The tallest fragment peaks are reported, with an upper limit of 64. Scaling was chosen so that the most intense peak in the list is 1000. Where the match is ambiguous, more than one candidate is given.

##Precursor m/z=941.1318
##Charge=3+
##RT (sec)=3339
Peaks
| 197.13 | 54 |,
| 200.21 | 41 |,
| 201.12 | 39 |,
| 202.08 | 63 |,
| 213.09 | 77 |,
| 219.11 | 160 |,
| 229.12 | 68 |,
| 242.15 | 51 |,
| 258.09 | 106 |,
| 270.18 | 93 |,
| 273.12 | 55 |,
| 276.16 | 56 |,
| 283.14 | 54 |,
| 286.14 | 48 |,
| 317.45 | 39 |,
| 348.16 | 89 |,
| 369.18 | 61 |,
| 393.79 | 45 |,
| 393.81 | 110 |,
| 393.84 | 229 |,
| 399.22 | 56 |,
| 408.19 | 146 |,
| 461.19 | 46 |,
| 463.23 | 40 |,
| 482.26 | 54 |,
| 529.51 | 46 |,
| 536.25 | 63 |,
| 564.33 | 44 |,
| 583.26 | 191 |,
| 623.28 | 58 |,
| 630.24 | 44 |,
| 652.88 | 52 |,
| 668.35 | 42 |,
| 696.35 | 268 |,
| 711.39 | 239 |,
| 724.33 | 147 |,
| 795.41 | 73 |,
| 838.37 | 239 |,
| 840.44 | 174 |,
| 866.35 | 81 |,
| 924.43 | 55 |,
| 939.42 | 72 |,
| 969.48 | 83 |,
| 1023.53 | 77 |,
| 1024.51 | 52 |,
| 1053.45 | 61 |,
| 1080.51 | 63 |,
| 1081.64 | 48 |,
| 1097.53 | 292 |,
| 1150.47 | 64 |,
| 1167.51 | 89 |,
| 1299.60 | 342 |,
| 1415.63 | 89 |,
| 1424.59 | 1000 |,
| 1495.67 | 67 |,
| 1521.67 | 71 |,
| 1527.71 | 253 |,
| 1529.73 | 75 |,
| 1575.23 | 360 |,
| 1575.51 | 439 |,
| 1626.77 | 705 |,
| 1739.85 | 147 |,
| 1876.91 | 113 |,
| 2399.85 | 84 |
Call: IGVETPGQYHIVLDSDQEEFGGFKR
Posterior probability: 99%
Matched intensity: 39%
Residues the ladder does not order: I1-V3, T5-Y9, L13-D14, S15-D16, G21-R25
Peaks accounted for: 564.33 = y(5); 711.39 = y(6) +F; 840.44 = y(7) +E; 969.48 = y(8) +E; 1097.53 = y(9) +Q; 1299.60 = y(11) +SD; 1527.71 = y(13) +LD; 1626.77 = y(14) +V; 1739.85 = y(15) +I; 1876.91 = y(16) +H; 270.18 = b(3) +IGV; 399.22 = b(4) +E; 1080.51 = y(9)-NH3; 482.26 = b(5)-H2O; 283.14 = PGQ internal; 286.14 = GVE internal; 583.26 = PGQYH internal; 696.35 = PGQYHI internal
Probably mixed in: AFEMC[Carbamidomethyl]NLSETLTPC[Carbamidomethyl]NNTNTSQC[Carbamidomethyl]TK/3 at m/z 941.07, with 219.11 = b(2); 348.16 = b(3); 408.19 = y(3); 536.25 = y(4); 623.28 = y(5); 724.33 = y(6); 838.37 = y(7); 866.35 = b(7); 939.42 = y(8); 1167.51 = y(10); 1424.59 = y(12)

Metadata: The sample derives from Schistosoma mansoni. Recorded for this sample: material: esophageal fragment; time: adult, 45 days after mouse infection. The enzyme used for digestion was trypsin.